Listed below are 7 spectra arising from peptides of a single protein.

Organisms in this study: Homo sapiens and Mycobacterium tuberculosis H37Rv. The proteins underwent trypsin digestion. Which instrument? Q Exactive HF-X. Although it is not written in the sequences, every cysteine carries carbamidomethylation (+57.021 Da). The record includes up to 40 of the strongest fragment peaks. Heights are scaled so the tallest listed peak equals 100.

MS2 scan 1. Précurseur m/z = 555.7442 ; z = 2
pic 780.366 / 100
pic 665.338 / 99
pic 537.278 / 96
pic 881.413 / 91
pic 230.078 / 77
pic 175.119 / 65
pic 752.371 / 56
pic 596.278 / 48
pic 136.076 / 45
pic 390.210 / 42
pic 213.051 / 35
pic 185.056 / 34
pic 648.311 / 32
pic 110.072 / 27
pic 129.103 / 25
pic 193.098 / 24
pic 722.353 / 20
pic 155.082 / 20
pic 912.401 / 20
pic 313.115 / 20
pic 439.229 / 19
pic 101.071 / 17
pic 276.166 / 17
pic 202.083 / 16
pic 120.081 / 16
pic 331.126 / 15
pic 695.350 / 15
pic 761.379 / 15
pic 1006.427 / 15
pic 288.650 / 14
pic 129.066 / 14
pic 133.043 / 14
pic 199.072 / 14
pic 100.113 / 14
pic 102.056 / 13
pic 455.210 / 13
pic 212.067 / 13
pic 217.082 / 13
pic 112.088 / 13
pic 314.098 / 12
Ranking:
#1 DNTDQFNTR - 0.99
Marked peaks: 780.366 [y6] | 665.338 [y5] | 537.278 [y4] | 881.413 [y7] | 230.078 [b2] | 175.119 [y1] | 390.210 [y3] | 213.051 [b2-NH3] | 648.311 [y5-NH3] | 313.115 [b3-H2O] | 101.071 [immonium Q] | 276.166 [y2] | 202.083 [a2] | 120.081 [immonium F] | 331.126 [b3] | 199.072 [internal TD-H2O] | 212.067 [b2-H2O] | 217.082 [internal TD] | 112.088 [immonium R-NH3] | 314.098 [b3-NH3]

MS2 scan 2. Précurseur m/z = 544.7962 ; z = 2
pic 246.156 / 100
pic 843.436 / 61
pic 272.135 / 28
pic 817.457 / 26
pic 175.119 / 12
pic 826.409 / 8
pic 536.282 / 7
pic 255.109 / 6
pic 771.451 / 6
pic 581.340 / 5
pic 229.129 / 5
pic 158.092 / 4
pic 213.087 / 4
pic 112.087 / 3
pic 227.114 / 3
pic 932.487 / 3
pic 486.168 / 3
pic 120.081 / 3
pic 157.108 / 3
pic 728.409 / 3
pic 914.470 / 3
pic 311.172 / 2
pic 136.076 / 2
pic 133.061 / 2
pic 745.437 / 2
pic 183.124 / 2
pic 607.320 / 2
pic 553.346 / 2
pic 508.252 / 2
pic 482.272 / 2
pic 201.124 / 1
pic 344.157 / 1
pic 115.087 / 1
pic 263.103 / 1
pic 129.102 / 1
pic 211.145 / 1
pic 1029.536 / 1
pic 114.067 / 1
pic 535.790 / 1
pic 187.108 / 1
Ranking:
#1 RDPLVFDAR - 0.99
Marked peaks: 246.156 [y2] | 843.436 [b7] | 272.135 [b2] | 817.457 [y7] | 175.119 [y1] | 826.409 [b7-NH3] | 536.282 [parent-NH3++] | 255.109 [b2-NH3] | 581.340 [b5] | 229.129 [y2-NH3] | 158.092 [y1-NH3] | 213.087 [internal DP] | 112.087 [immonium R-NH3] | 932.487 [y8] | 120.081 [immonium F] | 157.108 [y1-H2O] | 728.409 [b6] | 914.470 [b8] | 607.320 [y5] | 553.346 [a5] | 508.252 [y4] | 482.272 [b4] | 344.157 [y3-NH3] | 263.103 [internal FD] | 211.145 [internal PL] | 535.790 [parent-H2O++]

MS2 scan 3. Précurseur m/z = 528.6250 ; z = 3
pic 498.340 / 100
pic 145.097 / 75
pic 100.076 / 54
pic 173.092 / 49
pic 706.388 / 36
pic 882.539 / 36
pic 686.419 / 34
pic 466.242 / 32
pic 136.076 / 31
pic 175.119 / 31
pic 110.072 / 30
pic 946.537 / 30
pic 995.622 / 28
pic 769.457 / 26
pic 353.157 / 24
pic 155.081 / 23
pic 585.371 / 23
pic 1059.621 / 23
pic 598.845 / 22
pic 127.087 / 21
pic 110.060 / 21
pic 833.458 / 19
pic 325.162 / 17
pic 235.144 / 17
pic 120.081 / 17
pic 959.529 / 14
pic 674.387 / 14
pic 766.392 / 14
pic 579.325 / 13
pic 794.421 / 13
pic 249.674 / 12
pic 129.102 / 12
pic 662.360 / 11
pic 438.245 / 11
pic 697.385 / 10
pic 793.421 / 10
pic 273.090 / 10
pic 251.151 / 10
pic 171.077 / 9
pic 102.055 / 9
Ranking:
#1 ATGSAHLLM[+15.9949]TSPLLR - 0.99
Marked peaks: 498.340 [y4] | 145.097 [a2] | 173.092 [b2] | 706.388 [y13++] | 882.539 [y8-CH4SO] | 686.419 [y6] | 175.119 [y1] | 110.072 [immonium H] | 946.537 [y8] | 995.622 [y9-CH4SO] | 769.457 [y7-CH4SO] | 353.157 [internal GSAH] | 155.081 [b2-H2O] | 585.371 [y5] | 1059.621 [y9] | 598.845 [y10++] | 833.458 [y7] | 674.387 [y13-CH4SO++] | 249.674 [y4++] | 697.385 [y13-H2O++] | 251.151 [internal HL]

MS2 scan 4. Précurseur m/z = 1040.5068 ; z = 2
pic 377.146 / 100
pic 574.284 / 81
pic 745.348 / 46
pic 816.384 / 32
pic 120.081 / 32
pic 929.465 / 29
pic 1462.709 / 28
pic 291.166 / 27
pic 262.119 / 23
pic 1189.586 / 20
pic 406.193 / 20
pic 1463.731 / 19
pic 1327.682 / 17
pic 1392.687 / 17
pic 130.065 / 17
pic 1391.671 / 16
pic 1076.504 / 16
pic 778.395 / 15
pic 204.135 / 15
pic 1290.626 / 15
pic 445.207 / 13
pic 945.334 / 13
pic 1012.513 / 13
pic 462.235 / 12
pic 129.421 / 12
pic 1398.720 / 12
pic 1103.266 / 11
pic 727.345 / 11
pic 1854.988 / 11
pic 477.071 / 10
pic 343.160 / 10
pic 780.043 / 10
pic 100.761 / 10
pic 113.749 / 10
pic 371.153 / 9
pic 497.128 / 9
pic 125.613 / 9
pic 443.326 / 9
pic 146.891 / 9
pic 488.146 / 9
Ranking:
#1 FNDLQATTLM[+15.9949]LAGNPADSGK - 0.99
Marked peaks: 377.146 [b3] | 574.284 [y6] | 745.348 [y8] | 816.384 [y9] | 120.081 [immonium F] | 929.465 [y10] | 1462.709 [y15] | 291.166 [y3] | 262.119 [b2] | 1189.586 [y12] | 406.193 [y4] | 1327.682 [y14-CH4SO] | 1392.687 [b13] | 1391.671 [y14] | 1076.504 [y11] | 204.135 [y2] | 1290.626 [y13] | 1398.720 [y15-CH4SO] | 727.345 [y8-H2O] | 343.160 [internal NDL] | 371.153 [internal PADS]

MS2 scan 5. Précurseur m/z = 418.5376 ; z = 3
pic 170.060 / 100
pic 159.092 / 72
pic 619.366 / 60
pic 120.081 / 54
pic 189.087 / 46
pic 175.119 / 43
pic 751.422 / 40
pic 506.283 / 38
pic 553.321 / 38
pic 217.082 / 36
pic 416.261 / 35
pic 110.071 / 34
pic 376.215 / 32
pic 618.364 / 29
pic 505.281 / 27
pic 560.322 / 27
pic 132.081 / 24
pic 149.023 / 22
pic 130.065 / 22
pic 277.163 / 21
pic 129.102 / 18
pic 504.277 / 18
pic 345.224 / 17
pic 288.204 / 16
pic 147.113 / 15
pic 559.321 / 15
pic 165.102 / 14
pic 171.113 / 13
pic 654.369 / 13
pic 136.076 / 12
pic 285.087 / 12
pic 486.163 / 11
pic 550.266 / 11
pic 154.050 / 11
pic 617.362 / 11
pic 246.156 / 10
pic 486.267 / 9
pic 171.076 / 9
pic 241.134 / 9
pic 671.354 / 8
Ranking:
#1 WDSNPTHAGLR - 0.99
Marked peaks: 159.092 [immonium W] | 175.119 [y1] | 751.422 [y7] | 553.321 [y5] | 416.261 [y4] | 110.071 [immonium H] | 376.215 [y7++] | 277.163 [y5++] | 345.224 [y3] | 288.204 [y2] | 654.369 [y6] | 486.163 [b4-NH3]

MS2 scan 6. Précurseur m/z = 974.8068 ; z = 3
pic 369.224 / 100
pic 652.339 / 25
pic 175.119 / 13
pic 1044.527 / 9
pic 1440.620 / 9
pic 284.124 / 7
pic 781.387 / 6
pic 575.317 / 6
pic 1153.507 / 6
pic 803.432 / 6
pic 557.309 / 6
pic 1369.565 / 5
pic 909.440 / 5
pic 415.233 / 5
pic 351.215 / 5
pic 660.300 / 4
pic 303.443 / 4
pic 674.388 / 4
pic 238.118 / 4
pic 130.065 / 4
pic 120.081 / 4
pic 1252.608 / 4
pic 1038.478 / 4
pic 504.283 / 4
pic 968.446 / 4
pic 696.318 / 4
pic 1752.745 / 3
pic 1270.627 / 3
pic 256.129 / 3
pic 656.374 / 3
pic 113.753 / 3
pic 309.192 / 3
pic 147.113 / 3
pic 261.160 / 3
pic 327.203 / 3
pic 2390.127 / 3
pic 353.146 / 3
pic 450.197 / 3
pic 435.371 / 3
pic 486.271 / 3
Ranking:
#1 LFTAAAVEPDPGTVIADTDEQEPADPPR - 0.99
Marked peaks: 369.224 [y3] | 652.339 [y6] | 175.119 [y1] | 1440.620 [y13] | 284.124 [internal PAD] | 781.387 [y7] | 575.317 [b6] | 1153.507 [y10] | 803.432 [b8] | 557.309 [b6-H2O] | 1369.565 [y12] | 909.440 [y8] | 415.233 [b4-H2O] | 351.215 [y3-H2O] | 674.388 [b7] | 238.118 [internal PGT-H2O] | 120.081 [immonium F] | 1252.608 [b13-H2O] | 1038.478 [y9] | 504.283 [b5] | 1270.627 [b13] | 256.129 [internal PGT] | 656.374 [b7-H2O] | 261.160 [b2] | 486.271 [b5-H2O]

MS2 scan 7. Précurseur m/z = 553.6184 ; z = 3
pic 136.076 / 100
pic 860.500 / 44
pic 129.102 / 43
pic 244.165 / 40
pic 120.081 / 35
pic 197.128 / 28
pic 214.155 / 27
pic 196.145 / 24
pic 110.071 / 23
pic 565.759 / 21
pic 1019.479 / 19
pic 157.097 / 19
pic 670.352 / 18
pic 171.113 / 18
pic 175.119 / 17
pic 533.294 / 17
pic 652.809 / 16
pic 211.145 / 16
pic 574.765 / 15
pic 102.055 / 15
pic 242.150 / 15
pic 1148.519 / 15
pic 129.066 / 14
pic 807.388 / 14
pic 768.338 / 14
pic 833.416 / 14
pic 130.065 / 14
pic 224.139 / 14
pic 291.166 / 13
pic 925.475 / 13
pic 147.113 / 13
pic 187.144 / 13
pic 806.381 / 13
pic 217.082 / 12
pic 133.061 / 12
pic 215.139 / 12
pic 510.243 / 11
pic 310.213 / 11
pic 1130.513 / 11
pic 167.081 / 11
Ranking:
#1 QIIGVEDAYHIESGK - 0.99
Marked peaks: 136.076 [immonium Y] | 129.102 [y1-H2O] | 214.155 [a2] | 110.071 [immonium H] | 565.759 [y10-H2O++] | 1019.479 [y9] | 157.097 [internal GV] | 670.352 [y6] | 171.113 [internal IG] | 533.294 [y5] | 652.809 [y12++] | 574.765 [y10++] | 102.055 [immonium E] | 242.150 [b2] | 1148.519 [y10] | 833.416 [y7] | 224.139 [b2-H2O] | 291.166 [y3] | 147.113 [y1] | 217.082 [internal ES] | 510.243 [y9++] | 1130.513 [y10-H2O]

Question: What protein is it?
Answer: ESX-3 secretion system protein EccC3 (eccC3, P9WNA9, Mycobacterium tuberculosis).

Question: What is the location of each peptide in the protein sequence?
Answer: WDSNPTHAGLR (400-410), QIIGVEDAYHIESGK (663-677), LFTAAAVEPDPGTVIADTDEQEPADPPR (724-751), RDPLVFDAR (811-819), DNTDQFNTR (938-946), ATGSAHLLMTSPLLR (1246-1260), FNDLQATTLMLAGNPADSGK (1262-1281).

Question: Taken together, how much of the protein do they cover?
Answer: They account for 107 of the protein's 1330 residues (8%).